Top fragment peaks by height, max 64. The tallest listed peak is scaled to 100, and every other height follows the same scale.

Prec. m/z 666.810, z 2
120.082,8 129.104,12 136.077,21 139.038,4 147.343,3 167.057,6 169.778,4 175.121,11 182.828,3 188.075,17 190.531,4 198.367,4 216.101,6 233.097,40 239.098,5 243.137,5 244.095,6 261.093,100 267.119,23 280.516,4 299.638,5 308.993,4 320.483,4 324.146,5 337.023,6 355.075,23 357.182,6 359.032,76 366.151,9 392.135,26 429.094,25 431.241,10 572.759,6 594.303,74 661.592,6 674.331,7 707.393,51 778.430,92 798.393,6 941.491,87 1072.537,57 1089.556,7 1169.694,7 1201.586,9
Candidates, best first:
- MEMYAIYQQR [99%]
Modifications: none
Elemental formula: C58H89N15O17S2
Cleavages seen: 8 of 9
Organism: Homo sapiens
Neutral mass: 1331.605 Da
Stretches of unproven order: none
Annotation:
120.082,8(?) 129.104,12(?) 136.077,21(imm(Y)) 139.038,4(?) 147.343,3(?) 167.057,6(?) 169.778,4(?) 175.121,11(y(1)) 182.828,3(?) 188.075,17(?) 190.531,4(?) 198.367,4(?) 216.101,6(?) 233.097,40(a(2)) 239.098,5(?) 243.137,5(?) 244.095,6(?) 261.093,100(b(2)) 267.119,23(?) 280.516,4(?) 299.638,5(?) 308.993,4(?) 320.483,4(?) 324.146,5(?) 337.023,6(?) 355.075,23(?) 357.182,6(?) 359.032,76(?) 366.151,9(internal-MYA) 392.135,26(b(3)) 429.094,25(?) 431.241,10(y(3)) 572.759,6(?) 594.303,74(y(4)) 661.592,6(?) 674.331,7(?) 707.393,51(y(5)) 778.430,92(y(6)) 798.393,6(?) 941.491,87(y(7)) 1072.537,57(y(8)) 1089.556,7(?) 1169.694,7(?) 1201.586,9(y(9))

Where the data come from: The analysed material came from Homo sapiens. Fragmentation method: HCD.